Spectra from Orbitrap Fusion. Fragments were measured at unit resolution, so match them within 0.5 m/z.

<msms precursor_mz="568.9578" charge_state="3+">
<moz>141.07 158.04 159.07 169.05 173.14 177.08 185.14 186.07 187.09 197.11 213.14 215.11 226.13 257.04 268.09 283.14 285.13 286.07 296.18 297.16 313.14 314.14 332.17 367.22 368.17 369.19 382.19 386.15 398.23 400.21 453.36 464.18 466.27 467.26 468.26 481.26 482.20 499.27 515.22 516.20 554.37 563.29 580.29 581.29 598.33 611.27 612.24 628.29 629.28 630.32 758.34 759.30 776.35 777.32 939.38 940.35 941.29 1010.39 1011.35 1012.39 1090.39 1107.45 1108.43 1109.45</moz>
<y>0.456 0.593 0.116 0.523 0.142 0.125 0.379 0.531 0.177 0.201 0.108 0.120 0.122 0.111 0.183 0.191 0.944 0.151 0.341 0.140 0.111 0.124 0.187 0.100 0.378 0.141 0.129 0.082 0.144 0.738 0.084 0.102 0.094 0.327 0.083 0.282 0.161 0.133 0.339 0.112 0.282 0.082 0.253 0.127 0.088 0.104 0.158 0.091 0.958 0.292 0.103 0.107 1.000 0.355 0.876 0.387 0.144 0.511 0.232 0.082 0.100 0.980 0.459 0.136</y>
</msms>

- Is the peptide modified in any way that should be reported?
  Yes, namely a heavy SILAC label on R15.

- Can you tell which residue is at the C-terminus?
  Arginine, i.e. R.

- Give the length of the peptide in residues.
  Residue count: 15.

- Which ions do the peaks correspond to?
  776.35: y6, 1107.45: y9, 629.28: y5, 285.13: b3, 939.38: y7, 400.21: y3, 158.04: a2, 186.07: b2, 169.05: b2-NH3, 1010.39: y8, 1108.43: y9 isotope, 940.35: y7 isotope, 185.14: y1, 777.32: y6 isotope, 296.18: y2-NH3, 515.22: y4, 630.32: y5 isotope, 481.26: b5-H2O, 554.37: y9^2+, 580.29: b6-H2O, 1011.35: y8 isotope, 268.09: b3-NH3, 612.24: y5-NH3, 398.23: b4, 499.27: b5, 382.19: y3-H2O, 516.20: y4 isotope, 313.14: y2, 759.30: y6-NH3, 611.27: y5-H2O, 758.34: y6-H2O, 598.33: b6

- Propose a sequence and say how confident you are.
  NAVITVPAYFNDSQR(+10.01) [very high, 99%]

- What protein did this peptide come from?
  Heat shock 70 kDa protein 1-like (HSPA1L, P34931), residues 143 to 157 (not unique: other genes encoding it, 3).

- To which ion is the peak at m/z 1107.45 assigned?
  Identity of m/z 1107.45: y9 - the last 9 residues (PAYFNDSQR), charge 1+.